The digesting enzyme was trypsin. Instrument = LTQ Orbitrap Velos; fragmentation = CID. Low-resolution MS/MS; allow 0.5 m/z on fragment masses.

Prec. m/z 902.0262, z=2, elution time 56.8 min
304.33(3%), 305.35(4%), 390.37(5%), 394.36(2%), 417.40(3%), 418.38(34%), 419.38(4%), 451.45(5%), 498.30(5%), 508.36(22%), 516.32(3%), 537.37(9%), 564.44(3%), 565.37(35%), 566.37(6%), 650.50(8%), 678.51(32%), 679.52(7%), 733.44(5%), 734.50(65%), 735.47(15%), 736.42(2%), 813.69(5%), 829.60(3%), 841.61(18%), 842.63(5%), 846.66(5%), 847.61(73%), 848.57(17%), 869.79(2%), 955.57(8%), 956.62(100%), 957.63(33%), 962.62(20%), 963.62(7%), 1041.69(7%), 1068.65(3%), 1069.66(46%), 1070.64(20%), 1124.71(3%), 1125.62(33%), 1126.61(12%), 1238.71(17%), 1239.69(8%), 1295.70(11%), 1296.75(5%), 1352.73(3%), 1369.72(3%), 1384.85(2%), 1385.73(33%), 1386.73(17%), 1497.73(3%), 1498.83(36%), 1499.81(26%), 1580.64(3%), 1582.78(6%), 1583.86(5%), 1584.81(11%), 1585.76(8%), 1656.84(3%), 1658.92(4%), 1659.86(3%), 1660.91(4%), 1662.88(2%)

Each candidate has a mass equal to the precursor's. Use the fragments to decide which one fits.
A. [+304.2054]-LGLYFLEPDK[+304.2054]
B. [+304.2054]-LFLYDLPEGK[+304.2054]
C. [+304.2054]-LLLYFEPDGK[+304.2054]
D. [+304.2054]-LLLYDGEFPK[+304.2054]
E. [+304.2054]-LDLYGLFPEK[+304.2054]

B, sequence [+304.2054]-LFLYDLPEGK[+304.2054]. Matched fragment ions of the b and y series: 5 for A, 16 for B, 7 for C, 5 for D and 5 for E.

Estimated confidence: very high
Labelled peaks:
390.37: a1
418.38: b1
419.38: b1 isotope
451.45: y1
508.36: y2
537.37: a2
565.37: b2
566.37: b2 isotope
650.50: a3
678.51: b3
679.52: b3 isotope
734.50: y4
735.47: y4 isotope
813.69: a4
829.60: y5-H2O
841.61: b4
842.63: b4 isotope
847.61: y5
848.57: y5 isotope
956.62: b5
957.63: b5 isotope
962.62: y6
963.62: y6 isotope
1041.69: a6
1069.66: b6
1070.64: b6 isotope
1125.62: y7
1126.61: y7 isotope
1238.71: y8
1239.69: y8 isotope
1295.70: b8
1296.75: b8 isotope
1352.73: b9
1385.73: y9
1386.73: y9 isotope